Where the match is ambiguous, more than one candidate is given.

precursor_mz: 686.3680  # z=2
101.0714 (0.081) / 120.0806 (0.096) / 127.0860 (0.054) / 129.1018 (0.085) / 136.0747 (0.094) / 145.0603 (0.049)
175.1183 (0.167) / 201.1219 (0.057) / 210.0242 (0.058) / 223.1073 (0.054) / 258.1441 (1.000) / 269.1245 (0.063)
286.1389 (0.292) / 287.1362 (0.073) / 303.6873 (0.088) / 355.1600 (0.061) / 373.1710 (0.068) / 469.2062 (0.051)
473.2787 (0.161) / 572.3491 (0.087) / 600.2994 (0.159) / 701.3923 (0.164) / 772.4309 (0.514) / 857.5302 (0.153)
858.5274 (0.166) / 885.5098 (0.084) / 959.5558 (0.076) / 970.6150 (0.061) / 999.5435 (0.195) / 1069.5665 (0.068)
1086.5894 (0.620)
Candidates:
#1 [Carbamidomethyl]-DISNLAEVQLGR: uncertain, 40%
#2 D[Carbamidomethyl]ISNLAEVQLGR: outside chance, 35%
These differ only in where the modification sits.
Assignments (best match): 101.0714 [Q immonium] | 145.0603 [a1] | 175.1183 [y1] | 201.1219 [int IS] | 258.1441 [a2] | 286.1389 [b2] | 355.1600 [b3-H2O] | 373.1710 [b3] | 469.2062 [b4-H2O] | 473.2787 [y4] | 572.3491 [y5] | 600.2994 [b5] | 701.3923 [y6] | 772.4309 [y7] | 885.5098 [y8] | 999.5435 [y9] | 1069.5665 [y10-NH3] | 1086.5894 [y10]

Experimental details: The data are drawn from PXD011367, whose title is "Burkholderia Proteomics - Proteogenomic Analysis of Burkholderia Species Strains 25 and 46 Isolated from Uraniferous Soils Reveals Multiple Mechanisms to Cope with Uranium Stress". Sample from Burkholderia sp. H5.7(2011). Cell pellets lysed in SDS buffer with freeze-thaw and bead beating; SDS-PAGE lanes cut into four sections, in-gel trypsin digestion; nanoLC C18 60 min gradient, Q Exactive HF data-dependent MS/MS; three technical replicates. Recorded for this sample: strain: SRS-46; genome: SAMN08567954; material: cells; treatment: uranyl nitrate; dose: 1000 µM uranium; time: 1 day; medium: 4 M medium with 0.04% yeast extract. Protease: trypsin.